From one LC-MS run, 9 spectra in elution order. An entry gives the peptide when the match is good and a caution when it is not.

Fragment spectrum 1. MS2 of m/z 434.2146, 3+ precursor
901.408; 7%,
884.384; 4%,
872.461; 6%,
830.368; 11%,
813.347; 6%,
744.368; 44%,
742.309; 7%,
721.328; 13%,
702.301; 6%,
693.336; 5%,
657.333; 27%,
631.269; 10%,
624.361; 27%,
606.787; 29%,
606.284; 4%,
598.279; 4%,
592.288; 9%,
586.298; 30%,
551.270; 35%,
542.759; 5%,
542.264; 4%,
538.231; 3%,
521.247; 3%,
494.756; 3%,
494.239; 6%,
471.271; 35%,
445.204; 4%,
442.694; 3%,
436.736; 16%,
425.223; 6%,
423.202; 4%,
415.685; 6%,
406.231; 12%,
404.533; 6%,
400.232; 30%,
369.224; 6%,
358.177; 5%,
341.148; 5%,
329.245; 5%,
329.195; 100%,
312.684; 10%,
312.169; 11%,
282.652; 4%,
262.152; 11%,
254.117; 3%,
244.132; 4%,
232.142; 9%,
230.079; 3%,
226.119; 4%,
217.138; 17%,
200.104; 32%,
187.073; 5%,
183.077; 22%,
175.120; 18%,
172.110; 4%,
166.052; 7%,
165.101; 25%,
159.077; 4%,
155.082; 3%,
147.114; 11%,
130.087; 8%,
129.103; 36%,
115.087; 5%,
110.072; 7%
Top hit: unknown

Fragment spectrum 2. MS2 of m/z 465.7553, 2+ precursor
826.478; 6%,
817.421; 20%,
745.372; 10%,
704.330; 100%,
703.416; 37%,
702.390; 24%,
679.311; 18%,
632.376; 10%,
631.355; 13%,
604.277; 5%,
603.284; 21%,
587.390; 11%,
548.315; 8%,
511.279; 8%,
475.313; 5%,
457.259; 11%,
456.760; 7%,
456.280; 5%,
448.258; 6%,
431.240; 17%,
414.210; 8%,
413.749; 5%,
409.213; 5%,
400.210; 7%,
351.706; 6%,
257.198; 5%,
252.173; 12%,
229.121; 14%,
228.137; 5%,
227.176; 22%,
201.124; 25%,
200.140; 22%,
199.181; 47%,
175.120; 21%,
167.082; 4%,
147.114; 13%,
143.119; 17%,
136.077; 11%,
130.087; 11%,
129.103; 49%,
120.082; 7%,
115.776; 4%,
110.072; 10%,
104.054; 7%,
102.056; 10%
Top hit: LLTGDQGAR (highly likely)
Molecular formula: C38H67N13O14
Share of listed intensity explained: 39%
Protein: AraC family transcriptional regulator (C3Y92_07480, A0A4P6HJN6)
Order not fixed by the main ion series: G4-D5, Q6-A8
Identified fragments:
826.478; 6% (none),
817.421; 20% (y8),
745.372; 10% (none),
704.330; 100% (y7),
703.416; 37% (none),
702.390; 24% (none),
679.311; 18% (none),
632.376; 10% (none),
631.355; 13% (none),
604.277; 5% (none),
603.284; 21% (y6),
587.390; 11% (none),
548.315; 8% (none),
511.279; 8% (none),
475.313; 5% (none),
457.259; 11% (none),
456.760; 7% (none),
456.280; 5% (none),
448.258; 6% (none),
431.240; 17% (y4),
414.210; 8% (y4-NH3),
413.749; 5% (none),
409.213; 5% (y8 2+),
400.210; 7% (y8-H2O 2+),
351.706; 6% (none),
257.198; 5% (none),
252.173; 12% (none),
229.121; 14% (none),
228.137; 5% (none),
227.176; 22% (b2),
201.124; 25% (none),
200.140; 22% (none),
199.181; 47% (a2),
175.120; 21% (y1),
167.082; 4% (none),
147.114; 13% (none),
143.119; 17% (none),
136.077; 11% (none),
130.087; 11% (none),
129.103; 49% (none),
120.082; 7% (none),
115.776; 4% (none),
110.072; 10% (none),
104.054; 7% (none),
102.056; 10% (none)

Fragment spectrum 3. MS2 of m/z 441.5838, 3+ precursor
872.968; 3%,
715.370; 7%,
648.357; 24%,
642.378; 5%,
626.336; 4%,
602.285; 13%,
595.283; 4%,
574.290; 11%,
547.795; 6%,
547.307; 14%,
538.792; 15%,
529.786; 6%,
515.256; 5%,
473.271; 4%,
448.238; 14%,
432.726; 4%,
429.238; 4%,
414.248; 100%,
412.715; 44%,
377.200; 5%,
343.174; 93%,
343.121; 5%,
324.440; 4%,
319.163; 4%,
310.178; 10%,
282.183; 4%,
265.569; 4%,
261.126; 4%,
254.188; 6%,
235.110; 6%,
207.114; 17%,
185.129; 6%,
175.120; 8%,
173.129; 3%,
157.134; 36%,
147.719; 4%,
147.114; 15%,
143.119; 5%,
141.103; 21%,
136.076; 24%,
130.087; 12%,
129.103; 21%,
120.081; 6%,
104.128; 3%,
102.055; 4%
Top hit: no peptide assigned

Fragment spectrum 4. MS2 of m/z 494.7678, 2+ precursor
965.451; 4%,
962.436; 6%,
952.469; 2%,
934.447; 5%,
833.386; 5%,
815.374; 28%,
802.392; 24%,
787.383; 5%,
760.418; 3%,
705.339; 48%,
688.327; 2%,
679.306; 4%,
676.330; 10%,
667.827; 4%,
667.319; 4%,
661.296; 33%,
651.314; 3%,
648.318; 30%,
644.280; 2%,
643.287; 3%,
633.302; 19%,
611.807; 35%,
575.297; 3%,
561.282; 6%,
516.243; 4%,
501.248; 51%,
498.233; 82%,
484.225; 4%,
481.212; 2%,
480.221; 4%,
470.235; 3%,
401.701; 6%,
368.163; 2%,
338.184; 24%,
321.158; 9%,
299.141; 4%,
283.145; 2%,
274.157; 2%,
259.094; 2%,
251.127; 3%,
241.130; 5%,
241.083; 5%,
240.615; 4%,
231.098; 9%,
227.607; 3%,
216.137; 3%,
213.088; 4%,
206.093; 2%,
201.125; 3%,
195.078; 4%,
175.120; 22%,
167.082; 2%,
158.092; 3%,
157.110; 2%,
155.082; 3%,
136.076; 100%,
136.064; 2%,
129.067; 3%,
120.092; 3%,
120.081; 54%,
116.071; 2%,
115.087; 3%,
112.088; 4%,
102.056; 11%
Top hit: no peptide assigned
Several fragments fit a peptide of similar m/z: EETRYPGFYYR (3+, m/z 494.24): y1 at 175.120, b2 at 259.094, y2 at 338.184, y3 at 501.248, b4 at 516.243, y4 at 648.318, b5 at 679.306, y5 at 705.339, y6 at 802.392, y7 at 965.451

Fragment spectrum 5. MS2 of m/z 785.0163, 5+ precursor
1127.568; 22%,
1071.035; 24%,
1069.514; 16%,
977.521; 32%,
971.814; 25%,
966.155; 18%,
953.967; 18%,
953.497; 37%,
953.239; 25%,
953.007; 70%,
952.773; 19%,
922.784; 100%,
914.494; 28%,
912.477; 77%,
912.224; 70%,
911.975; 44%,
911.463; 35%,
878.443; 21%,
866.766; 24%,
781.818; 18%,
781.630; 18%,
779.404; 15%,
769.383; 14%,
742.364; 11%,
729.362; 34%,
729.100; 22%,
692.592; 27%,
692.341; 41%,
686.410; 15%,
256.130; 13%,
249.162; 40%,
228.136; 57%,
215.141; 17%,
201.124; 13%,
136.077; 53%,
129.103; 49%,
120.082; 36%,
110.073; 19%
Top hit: unknown

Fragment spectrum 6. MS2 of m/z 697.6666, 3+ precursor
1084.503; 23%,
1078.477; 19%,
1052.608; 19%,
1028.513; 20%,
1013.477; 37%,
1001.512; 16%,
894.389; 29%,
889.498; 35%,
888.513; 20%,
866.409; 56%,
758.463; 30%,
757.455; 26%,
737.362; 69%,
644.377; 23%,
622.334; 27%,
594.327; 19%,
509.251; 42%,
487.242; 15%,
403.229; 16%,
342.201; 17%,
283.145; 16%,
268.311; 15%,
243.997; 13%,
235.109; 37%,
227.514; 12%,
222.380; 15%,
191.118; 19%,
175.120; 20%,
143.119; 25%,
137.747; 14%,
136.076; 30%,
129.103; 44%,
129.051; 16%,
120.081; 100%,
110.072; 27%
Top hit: DKSYDEVGLAFEDLYNGR (highly likely)
Molecular formula: C92H135N23O33
Share of listed intensity explained: 45%
Protein: Basic amino acid ABC transporter substrate-binding protein (C3Y92_06705, A0A4P6HIG6)
Order not fixed by the main ion series: D1-G8, Y15-G17
Identified fragments:
1084.503; 23% (y9),
1078.477; 19% (none),
1052.608; 19% (none),
1028.513; 20% (none),
1013.477; 37% (y8),
1001.512; 16% (none),
894.389; 29% (b8),
889.498; 35% (none),
888.513; 20% (none),
866.409; 56% (y7),
758.463; 30% (none),
757.455; 26% (none),
737.362; 69% (y6),
644.377; 23% (none),
622.334; 27% (y5),
594.327; 19% (none),
509.251; 42% (y4),
487.242; 15% (none),
403.229; 16% (none),
342.201; 17% (none),
283.145; 16% (none),
268.311; 15% (none),
243.997; 13% (none),
235.109; 37% (none),
227.514; 12% (none),
222.380; 15% (none),
191.118; 19% (none),
175.120; 20% (y1),
143.119; 25% (none),
137.747; 14% (none),
136.076; 30% (Imm-Y),
129.103; 44% (none),
129.051; 16% (none),
120.081; 100% (Imm-F),
110.072; 27% (none)

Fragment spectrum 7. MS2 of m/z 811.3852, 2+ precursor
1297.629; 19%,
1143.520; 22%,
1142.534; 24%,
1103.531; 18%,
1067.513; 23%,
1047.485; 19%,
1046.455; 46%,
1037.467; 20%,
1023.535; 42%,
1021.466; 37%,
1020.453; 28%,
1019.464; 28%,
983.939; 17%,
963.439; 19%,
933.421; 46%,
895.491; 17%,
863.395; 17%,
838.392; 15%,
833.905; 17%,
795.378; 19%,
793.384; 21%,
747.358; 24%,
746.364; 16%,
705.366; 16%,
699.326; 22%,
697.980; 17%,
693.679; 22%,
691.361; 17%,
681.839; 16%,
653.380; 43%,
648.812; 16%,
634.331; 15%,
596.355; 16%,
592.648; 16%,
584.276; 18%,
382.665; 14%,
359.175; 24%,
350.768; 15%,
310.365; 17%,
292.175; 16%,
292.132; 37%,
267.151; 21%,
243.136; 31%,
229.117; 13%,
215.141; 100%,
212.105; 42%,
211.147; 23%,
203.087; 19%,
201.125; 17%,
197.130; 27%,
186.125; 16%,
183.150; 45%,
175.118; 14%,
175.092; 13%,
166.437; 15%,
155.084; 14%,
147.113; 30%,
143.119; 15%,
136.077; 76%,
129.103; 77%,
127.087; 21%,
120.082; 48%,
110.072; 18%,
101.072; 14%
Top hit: no reliable match

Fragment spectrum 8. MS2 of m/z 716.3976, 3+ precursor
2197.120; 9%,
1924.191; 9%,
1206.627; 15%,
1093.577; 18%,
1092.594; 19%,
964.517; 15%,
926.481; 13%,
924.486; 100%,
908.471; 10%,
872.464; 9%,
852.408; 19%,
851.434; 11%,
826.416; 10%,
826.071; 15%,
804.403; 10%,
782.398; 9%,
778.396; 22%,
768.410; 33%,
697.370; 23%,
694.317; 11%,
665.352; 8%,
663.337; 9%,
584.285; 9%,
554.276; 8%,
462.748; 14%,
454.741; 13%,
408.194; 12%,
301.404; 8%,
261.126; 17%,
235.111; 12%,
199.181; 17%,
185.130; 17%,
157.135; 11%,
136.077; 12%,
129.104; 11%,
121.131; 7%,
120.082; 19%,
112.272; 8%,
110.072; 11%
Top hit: ALPKGDWIAGTIPYFIAADK (about even)
Identified fragments:
2197.120; 9% (none),
1924.191; 9% (none),
1206.627; 15% (none),
1093.577; 18% (b11-NH3),
1092.594; 19% (b11-H2O),
964.517; 15% (none),
926.481; 13% (none),
924.486; 100% (y8),
908.471; 10% (none),
872.464; 9% (none),
852.408; 19% (none),
851.434; 11% (none),
826.416; 10% (none),
826.071; 15% (none),
804.403; 10% (none),
782.398; 9% (none),
778.396; 22% (none),
768.410; 33% (b7),
697.370; 23% (int. PKGDWI),
694.317; 11% (none),
665.352; 8% (none),
663.337; 9% (none),
584.285; 9% (int. PKGDW),
554.276; 8% (none),
462.748; 14% (y8 2+),
454.741; 13% (none),
408.194; 12% (int. PYF),
301.404; 8% (none),
261.126; 17% (int. PY),
235.111; 12% (none),
199.181; 17% (none),
185.130; 17% (b2),
157.135; 11% (a2),
136.077; 12% (Imm-Y),
129.104; 11% (y1-H2O),
121.131; 7% (none),
120.082; 19% (Imm-F),
112.272; 8% (none),
110.072; 11% (none)

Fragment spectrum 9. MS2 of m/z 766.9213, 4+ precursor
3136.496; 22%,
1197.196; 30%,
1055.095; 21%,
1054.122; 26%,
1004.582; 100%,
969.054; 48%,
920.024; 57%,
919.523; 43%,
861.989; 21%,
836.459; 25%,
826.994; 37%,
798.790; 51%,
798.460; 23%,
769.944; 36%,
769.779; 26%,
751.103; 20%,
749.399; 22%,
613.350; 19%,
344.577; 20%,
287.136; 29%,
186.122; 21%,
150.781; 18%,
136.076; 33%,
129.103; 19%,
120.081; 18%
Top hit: AGMDALLSGAAVAVDALGGLKDRPALTAAAAAR (about even)
Identified fragments:
3136.496; 22% (none),
1197.196; 30% (y26 2+),
1055.095; 21% (none),
1054.122; 26% (y22 2+),
1004.582; 100% (y21 2+),
969.054; 48% (y20 2+),
920.024; 57% (y19 2+ iso1),
919.523; 43% (y19 2+),
861.989; 21% (y18 2+),
836.459; 25% (none),
826.994; 37% (none),
798.790; 51% (y26 3+ iso1),
798.460; 23% (y26 3+),
769.944; 36% (y16 2+),
769.779; 26% (none),
751.103; 20% (none),
749.399; 22% (none),
613.350; 19% (y19 3+),
344.577; 20% (none),
287.136; 29% (int. SGAA),
186.122; 21% (none),
150.781; 18% (none),
136.076; 33% (none),
129.103; 19% (none),
120.081; 18% (none)

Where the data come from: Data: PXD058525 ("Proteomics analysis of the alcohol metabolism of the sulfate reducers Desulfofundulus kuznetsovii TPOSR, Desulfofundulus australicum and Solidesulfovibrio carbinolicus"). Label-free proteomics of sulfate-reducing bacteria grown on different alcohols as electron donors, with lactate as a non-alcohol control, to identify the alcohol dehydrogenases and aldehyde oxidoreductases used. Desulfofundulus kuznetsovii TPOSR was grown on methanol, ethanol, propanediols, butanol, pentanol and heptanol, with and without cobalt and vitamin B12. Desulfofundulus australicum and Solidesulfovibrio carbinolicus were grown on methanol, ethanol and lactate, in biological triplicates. Recorded for this sample: material: cells; genotype: wild type; treatment: electron donor: methanol; dose: 20 mM; medium: sulfate basal medium with cobalt and vitamin B12; time: mid-exponential phase. The protease used was trypsin. Measured on Orbitrap Exploris 480 (HCD).